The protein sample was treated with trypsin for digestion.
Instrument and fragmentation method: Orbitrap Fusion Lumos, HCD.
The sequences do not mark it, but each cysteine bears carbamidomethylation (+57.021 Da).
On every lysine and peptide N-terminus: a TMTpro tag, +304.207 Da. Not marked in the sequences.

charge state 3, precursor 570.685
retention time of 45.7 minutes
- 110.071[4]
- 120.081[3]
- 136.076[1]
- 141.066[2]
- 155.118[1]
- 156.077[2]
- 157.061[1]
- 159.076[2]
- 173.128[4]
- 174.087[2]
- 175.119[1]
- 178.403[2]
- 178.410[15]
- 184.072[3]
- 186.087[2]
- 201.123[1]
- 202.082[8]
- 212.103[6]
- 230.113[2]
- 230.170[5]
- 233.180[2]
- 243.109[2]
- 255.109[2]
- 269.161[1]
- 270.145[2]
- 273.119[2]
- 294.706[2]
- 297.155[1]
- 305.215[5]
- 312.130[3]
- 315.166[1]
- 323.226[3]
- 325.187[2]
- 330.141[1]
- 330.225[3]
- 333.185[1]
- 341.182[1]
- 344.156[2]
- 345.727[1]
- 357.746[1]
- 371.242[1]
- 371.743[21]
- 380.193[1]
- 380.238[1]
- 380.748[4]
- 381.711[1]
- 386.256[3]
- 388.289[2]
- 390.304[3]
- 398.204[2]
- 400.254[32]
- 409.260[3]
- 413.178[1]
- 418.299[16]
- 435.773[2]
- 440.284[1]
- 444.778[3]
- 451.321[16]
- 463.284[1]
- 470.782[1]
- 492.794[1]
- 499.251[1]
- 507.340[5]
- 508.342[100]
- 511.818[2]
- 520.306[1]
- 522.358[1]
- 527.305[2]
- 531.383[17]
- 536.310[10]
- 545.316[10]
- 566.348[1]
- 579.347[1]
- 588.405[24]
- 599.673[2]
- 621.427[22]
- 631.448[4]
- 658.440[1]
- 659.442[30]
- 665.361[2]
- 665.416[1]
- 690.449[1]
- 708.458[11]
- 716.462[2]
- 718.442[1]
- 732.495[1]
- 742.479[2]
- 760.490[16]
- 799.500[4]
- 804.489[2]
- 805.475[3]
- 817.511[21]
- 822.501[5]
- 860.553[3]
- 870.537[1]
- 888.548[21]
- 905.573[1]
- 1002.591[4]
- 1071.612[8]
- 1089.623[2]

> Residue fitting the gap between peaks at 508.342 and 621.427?
The gap equals 113.085 and corresponds to leucine or isoleucine (L/I), which has a residue mass of 113.084.

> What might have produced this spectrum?
LIGATGANSLGK
Probability correct: 99%

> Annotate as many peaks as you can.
{"451.321": "y1", "508.342": "y2", "621.427": "y3", "708.458": "y4", "822.501": "y5", "418.299": "b1", "531.383": "b2", "588.405": "b3", "659.442": "b4", "760.490": "b5", "817.511": "b6", "888.548": "b7", "1002.591": "b8", "1089.623": "b9", "690.449": "y4-H2O", "345.727": "y4-H2O^2", "804.489": "y5-H2O", "805.475": "y5-NH3", "742.479": "b5-H2O", "799.500": "b6-H2O", "870.537": "b7-H2O", "1071.612": "b9-H2O", "390.304": "a1", "631.448": "a4", "732.495": "a5", "860.553": "a7", "141.066": "internal TG-H2O", "159.076": "internal TG", "173.128": "internal SL-CO", "174.087": "internal NS-CO", "184.072": "internal NS-H2O", "186.087": "internal AN", "201.123": "internal SL", "202.082": "internal NS", "212.103": "internal GAT-H2O", "230.113": "internal GAT", "243.109": "internal GAN", "255.109": "internal ANS-H2O", "273.119": "internal ANS", "297.155": "internal NSL-H2O", "315.166": "internal NSL", "330.141": "internal GANS", "344.156": "internal TGAN", "305.215": "tag ion"}

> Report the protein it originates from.
Myocyte-specific enhancer factor 2A (MEF2A, Q02078), residues 238 to 249.